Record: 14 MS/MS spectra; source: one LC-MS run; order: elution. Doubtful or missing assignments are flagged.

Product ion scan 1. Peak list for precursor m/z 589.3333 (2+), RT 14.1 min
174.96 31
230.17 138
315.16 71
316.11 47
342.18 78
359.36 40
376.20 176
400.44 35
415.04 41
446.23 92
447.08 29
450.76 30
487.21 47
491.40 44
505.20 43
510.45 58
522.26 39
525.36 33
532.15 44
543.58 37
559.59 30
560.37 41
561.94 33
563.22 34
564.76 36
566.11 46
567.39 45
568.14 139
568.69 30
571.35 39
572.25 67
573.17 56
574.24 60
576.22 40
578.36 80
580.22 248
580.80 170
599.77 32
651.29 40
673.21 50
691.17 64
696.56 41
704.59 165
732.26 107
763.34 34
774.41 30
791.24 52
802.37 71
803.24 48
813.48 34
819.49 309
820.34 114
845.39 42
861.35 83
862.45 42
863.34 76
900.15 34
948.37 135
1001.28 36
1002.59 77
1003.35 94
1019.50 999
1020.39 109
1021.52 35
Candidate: (tmt)-GQYLQPSR
Est. probability: 98%
Next best: none in contention
Peak identities:
b5 819.49
precursor-H2O^2+ 580.22
b5 iso1 820.34
b7 1003.35
y7^2+ 446.23
b3 578.36
y3-NH3 342.18
b5-NH3 802.37
b5-NH3 iso1 803.24
y4 487.21
b3-H2O 560.37
y6 763.34
y1 174.96

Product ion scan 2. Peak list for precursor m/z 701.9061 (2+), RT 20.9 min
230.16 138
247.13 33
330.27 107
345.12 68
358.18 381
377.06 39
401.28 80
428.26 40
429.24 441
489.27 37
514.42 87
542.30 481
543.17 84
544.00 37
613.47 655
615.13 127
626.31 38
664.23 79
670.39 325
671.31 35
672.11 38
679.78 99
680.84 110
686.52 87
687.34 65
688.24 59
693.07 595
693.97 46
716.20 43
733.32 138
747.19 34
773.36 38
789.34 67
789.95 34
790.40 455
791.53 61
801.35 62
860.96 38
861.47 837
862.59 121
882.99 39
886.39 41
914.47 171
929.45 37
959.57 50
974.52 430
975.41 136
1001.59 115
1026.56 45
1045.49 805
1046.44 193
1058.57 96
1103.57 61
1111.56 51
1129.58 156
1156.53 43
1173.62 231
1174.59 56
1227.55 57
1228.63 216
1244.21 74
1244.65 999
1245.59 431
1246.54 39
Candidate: (tmt)-QAIAGPFSQVR
Est. probability: 99%
Next best: none in contention
Peak identities:
y8 861.47
y10 1045.49
b4 613.47
precursor-H2O^2+ 693.07
b3 542.30
y7 790.40
b2 429.24
y9 974.52
b1 358.18
b5 670.39
b10 1228.63
y10 iso1 1046.44
b7 914.47
b9 1129.58
y6 733.32
y9 iso1 975.41
y8 iso1 862.59
b8 1001.59
a1 330.27
a3 or y10-H2O^2+ 514.42
b3 iso1 543.17
a2 401.28
y7 iso1 791.53
b9-H2O 1111.56
y7-NH3 773.36
y4 489.27
b5 iso1 671.31

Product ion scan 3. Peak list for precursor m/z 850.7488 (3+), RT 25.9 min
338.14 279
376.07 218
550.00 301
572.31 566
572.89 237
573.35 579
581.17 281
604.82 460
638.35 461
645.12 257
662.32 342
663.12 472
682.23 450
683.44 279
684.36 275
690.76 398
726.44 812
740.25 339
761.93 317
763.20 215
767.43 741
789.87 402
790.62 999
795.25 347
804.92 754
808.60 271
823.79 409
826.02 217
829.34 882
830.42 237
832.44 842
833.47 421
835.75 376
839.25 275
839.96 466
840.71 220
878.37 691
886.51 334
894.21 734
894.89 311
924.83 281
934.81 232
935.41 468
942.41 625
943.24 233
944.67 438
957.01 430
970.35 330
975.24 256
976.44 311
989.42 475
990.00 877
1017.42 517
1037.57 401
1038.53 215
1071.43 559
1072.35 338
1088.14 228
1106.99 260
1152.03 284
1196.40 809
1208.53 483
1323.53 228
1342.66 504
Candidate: (tmt)-HGVDTDYPLDHEFITGGEYR
Est. probability: 99%
Next best: none in contention
Peak identities:
b12^2+ 804.92
y13^2+ 767.43
b13^2+ 878.37
y8 942.41
y9 1071.43
b7 1017.42
b10 1342.66
y10 1208.53
b14^2+ 935.41
b4 or y16^3+ 638.35
y10^2+ or y15^3+ 604.82
y6 682.23
y16^2+ 957.01
y7 795.25
y11^2+ 662.32
b11^2+ 740.25
y9 iso1 1072.35
y5 581.17
y2 338.14
b18^2+ 1106.99
y8 iso1 943.24
y11 1323.53

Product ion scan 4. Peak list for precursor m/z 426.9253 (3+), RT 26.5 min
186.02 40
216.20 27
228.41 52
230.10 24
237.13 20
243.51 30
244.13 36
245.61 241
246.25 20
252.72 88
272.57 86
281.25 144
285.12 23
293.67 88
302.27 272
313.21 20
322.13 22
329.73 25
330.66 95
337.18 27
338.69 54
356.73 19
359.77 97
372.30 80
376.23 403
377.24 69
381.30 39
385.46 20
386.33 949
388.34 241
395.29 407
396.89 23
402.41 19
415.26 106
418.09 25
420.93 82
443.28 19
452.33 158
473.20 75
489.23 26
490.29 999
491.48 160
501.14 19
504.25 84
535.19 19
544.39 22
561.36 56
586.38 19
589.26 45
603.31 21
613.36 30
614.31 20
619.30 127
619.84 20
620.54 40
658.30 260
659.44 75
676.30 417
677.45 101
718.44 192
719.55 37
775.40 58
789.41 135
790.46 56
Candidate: (tmt)-PYADNLK(tmt)
Est. probability: 95%
Next best: none in contention
Peak identities:
b2 490.29
b4 676.30
y5^2+ 395.29
y1 376.23
y3^2+ 302.27
b4-H2O 658.30
b2^2+ or y2^2+ 245.61
y4 718.44
b2 iso1 491.48
b6^2+ 452.33
b3^2+ 281.25
y5 789.41
b4 iso1 677.45
y4^2+ 359.77
precursor-H2O^3+ 420.93
b4-H2O iso1 659.44
y1 iso1 377.24
b3 561.36
b4^2+ 338.69
y4 iso1 719.55
y2 489.23
y3 603.31

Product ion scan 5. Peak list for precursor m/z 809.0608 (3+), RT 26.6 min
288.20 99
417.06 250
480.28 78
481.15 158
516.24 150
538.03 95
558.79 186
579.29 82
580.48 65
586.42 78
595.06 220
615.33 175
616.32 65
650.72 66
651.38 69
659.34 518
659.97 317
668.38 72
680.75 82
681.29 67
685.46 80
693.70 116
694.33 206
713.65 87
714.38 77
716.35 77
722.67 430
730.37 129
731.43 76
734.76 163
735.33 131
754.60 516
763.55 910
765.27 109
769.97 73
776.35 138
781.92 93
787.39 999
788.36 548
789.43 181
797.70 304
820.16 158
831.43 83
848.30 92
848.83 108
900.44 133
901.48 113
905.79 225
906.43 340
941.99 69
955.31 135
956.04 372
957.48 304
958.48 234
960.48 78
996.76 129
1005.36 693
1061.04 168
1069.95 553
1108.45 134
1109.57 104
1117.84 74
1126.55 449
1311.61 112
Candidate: (tmt)-LHVHDENNEC(triox)GIGDVVEIR
Est. probability: 90%
Next best: none in contention
Peak identities:
y7 787.39
b11^2+ 763.55
b16^2+ 1005.36
b17^2+ 1069.95
y7 iso1 788.36
b9^2+ 659.34
y14^2+ 797.70
y9 957.48
y3 417.06
y9 iso1 958.48
b14^2+ 905.79
b8^2+ 595.06
y5 615.33
b10^2+ 734.76
b12^2+ 820.16
y4 516.24
b15^2+ 955.31
y10 1108.45
y8 900.44
y6 730.37
b13^2+ 848.83
y10 iso1 1109.57
y2 288.20
b7^2+ 538.03
b5 831.43
b3 579.29
b6 960.48
b2 480.28
b4 716.35
y6 iso1 731.43
y5 iso1 616.32

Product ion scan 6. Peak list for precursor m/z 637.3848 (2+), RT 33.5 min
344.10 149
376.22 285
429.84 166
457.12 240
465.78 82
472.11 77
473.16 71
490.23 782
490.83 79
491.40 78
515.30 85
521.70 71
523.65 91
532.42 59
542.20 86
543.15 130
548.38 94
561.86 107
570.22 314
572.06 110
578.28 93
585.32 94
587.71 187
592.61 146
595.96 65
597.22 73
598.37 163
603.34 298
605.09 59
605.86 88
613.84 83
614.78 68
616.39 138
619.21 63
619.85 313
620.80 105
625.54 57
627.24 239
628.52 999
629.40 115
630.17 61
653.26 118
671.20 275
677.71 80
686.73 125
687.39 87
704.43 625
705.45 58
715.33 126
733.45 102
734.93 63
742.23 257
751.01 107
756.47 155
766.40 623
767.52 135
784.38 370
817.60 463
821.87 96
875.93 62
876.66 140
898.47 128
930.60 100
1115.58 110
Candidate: DEVILTLNK(tmt)
Est. probability: 99%
Next best: none in contention
Peak identities:
precursor-H2O^2+ 628.52
y2 490.23
y4 704.43
b7-H2O 766.40
y5 817.60
b7 784.38
b5 570.22
y3 603.34
y1 376.22
b6 671.20
b4 457.12
b3 344.10
b7-H2O iso1 767.52
b8 898.47
b6-H2O 653.26
y6 930.60
y3-H2O 585.32
y4-NH3 687.39
y7^2+ 515.30
y6^2+ 465.78
y4 iso1 705.45

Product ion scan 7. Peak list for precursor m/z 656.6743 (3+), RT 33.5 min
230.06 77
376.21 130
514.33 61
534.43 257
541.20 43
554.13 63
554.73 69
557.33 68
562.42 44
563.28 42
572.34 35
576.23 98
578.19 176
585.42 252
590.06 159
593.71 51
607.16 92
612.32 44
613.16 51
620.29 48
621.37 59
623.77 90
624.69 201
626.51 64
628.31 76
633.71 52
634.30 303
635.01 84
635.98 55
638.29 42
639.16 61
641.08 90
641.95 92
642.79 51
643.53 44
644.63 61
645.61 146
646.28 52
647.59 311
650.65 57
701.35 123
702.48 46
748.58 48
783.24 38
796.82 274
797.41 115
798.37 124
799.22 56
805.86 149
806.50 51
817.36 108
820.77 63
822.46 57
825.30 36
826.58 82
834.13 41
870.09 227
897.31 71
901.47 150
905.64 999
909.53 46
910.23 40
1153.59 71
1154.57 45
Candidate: (tmt)-SALAEAEVEYYDK(tmt) with a sodium ion in place of a proton (+21.982 Da); the site is not settled
Est. probability: 90%
Next best: none in contention
Peak identities:
y8^2+ 634.30
b12^2+ 796.82
y6^2+ 534.43
b7 901.47
y1 376.21
b5 701.35
y4 817.36
b9^2+ 576.23
y12^2+ 826.58
b5 iso1 702.48
b4 572.34

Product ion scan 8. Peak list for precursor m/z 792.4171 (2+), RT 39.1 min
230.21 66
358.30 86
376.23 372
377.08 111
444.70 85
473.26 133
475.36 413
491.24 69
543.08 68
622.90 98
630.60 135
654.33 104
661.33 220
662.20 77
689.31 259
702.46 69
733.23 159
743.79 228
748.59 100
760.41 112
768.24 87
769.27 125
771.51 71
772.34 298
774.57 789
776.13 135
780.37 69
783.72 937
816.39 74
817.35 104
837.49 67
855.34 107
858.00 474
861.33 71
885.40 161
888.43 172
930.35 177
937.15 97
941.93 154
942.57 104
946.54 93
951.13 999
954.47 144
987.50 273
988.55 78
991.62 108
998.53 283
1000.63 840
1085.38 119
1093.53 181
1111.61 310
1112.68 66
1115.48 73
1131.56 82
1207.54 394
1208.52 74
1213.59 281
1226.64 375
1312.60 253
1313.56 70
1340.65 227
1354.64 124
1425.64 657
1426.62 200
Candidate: (tmt)-FNYNSVMQVPR
Est. probability: 99%
Next best: none in contention
Peak identities:
precursor-H2O^2+ 783.72
y10 1207.54
b8 1213.59
b9 1312.60
y9 1093.53
y8 930.35
b6 954.47
b2-H2O 473.26
b7 1085.38
b5 855.34
b3 654.33
b4 768.24
y10 iso1 1208.52
y7 816.39
b9 iso1 1313.56
b2 491.24
b5-H2O 837.49

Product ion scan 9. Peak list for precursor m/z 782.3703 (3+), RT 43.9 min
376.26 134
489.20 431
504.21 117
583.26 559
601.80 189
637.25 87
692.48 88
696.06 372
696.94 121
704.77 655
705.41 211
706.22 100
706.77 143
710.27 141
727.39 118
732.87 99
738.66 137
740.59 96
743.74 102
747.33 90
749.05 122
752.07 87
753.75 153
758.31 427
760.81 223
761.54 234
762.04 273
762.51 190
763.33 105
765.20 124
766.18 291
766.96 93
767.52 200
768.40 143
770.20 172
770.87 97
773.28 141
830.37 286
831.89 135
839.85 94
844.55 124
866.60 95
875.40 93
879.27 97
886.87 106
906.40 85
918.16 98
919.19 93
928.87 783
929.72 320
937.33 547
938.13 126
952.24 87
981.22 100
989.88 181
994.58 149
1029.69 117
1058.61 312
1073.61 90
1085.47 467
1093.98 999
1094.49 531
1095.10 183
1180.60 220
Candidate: (tmt)-GSDYIGDQDAIEYMC(cam)K(tmt) with a sodium ion in place of a proton (+21.982 Da) (unlocalised)
Est. probability: 90%
Next best: none in contention
Peak identities:
y13^2+ 928.87
y9^2+ 704.77
y7^2+ 583.26
b7 937.33
y6 1094.49
b3 489.20
b12^2+ 758.31
y4 830.37
y1 376.26
b13^2+ 839.85
b5-H2O 747.33

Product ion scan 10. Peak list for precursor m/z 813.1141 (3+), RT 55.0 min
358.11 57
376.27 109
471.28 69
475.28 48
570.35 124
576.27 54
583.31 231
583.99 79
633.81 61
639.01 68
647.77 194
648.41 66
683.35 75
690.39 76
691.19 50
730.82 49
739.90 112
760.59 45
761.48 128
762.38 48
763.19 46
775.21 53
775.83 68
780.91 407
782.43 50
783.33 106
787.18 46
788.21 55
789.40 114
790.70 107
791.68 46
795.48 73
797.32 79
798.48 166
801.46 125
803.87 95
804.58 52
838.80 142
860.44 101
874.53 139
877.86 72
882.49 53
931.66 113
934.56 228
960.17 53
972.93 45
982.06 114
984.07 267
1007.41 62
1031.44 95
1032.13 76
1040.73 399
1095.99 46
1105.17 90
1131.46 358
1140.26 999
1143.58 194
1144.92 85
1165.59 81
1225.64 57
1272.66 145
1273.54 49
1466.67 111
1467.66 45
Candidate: none found

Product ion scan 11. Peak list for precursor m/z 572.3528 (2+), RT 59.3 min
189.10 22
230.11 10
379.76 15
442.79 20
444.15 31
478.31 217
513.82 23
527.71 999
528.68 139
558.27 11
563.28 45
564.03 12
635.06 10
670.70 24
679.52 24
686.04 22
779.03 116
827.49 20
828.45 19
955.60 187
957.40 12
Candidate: (tmt)-GVLTNLGAVA
Est. probability: 60%
Next best: none in contention
Peak identities:
b8 955.60
precursor-H2O^2+ 563.28
y2 189.10
b6 827.49

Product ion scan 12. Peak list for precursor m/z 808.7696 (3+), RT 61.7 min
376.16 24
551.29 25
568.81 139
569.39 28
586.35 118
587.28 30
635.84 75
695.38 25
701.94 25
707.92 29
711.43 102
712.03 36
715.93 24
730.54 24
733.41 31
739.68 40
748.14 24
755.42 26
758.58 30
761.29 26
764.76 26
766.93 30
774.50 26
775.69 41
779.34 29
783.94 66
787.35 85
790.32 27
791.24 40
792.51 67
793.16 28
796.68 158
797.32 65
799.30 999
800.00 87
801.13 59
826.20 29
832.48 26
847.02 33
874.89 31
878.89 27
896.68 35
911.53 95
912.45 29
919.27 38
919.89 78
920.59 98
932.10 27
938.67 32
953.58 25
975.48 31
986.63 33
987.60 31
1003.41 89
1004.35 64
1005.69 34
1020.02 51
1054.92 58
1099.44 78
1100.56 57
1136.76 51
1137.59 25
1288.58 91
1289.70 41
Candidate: (tmt)-N(deam)GDMLNQPSTPQPDIPLK(tmt)
Est. probability: 80%
Next best: none in contention
Peak identities:
y8^2+ 568.81
y3 586.35
y11^2+ 711.43
y6 911.53
b10 1288.58
b7 1003.41
b15^2+ 919.89
b7 iso1 1004.35
y8 1136.76
b10 iso1 1289.70
y3 iso1 587.28
y6 iso1 912.45
y13^2+ 832.48
b5 761.29
y8 iso1 1137.59
y1 376.16

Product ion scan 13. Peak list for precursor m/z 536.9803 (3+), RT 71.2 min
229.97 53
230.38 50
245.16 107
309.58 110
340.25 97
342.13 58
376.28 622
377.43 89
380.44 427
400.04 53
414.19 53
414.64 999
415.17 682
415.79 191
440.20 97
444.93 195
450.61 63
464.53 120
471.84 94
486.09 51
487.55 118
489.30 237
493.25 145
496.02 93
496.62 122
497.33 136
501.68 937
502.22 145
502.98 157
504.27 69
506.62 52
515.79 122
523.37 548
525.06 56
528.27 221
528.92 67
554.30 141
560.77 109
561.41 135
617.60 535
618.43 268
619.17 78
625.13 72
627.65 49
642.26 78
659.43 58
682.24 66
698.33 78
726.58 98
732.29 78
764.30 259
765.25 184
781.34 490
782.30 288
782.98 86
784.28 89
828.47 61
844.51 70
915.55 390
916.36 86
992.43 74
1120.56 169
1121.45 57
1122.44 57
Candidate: YYLNAGVPIEIK(tmt)
Est. probability: 99%
Next best: none in contention
Peak identities:
y5^2+ 414.64
y1 376.28
b11^2+ 617.60
b7 781.34
b7 iso1 782.30
y3 618.43
y2 489.30
y8^2+ 528.27
b10 1120.56
y7^2+ 493.25
b4 554.30
b9^2+ 496.62
y6^2+ 464.53
b10^2+ 560.77
y2^2+ 245.16
b3 440.20
y1 iso1 377.43
b6 682.24
y5 828.47
b10 iso1 1121.45

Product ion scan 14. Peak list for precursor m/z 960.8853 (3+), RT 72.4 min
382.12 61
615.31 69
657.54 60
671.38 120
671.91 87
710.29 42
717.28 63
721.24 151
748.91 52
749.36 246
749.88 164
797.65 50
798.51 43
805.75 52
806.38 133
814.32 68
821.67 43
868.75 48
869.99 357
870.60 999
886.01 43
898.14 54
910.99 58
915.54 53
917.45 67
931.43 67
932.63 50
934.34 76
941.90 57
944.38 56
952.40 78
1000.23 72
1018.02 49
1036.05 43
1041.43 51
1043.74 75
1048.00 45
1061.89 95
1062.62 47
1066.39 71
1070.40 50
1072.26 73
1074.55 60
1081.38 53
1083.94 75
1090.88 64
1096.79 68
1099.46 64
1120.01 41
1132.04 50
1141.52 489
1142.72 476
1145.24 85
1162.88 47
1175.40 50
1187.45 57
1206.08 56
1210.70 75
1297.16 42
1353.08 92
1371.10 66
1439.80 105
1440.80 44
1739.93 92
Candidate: (tmt)-EQSK(tmt)PVTIVGLQPEEGSSIPGIR isolated at M+1
Est. probability: 80%
Next best: (tmt)-EQ(deam)SK(tmt)PVTIVGLQPEEGSSIPGIR, probability 5%
Either deamidation, or the instrument picked a heavier isotope.
Peak identities under the best match:
y11 1141.52
b12^2+ 869.99
b10^2+ 749.36
b9^2+ 721.24
b11^2+ 806.38
b8^2+ 671.38
y14 1439.80
b22^2+ 1353.08
b4 931.43
y9 915.54
b4 iso1 932.63

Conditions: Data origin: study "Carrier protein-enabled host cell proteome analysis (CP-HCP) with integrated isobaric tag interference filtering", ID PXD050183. Biological source: Escherichia coli. Experimental condition: strain: DH5-alpha; material: cell lysate digest; medium: LB broth. The digest was prepared with trypsin. The spectra come from Orbitrap Fusion, and fragmentation was by CID. Expect fragment mass errors of up to 0.5 m/z.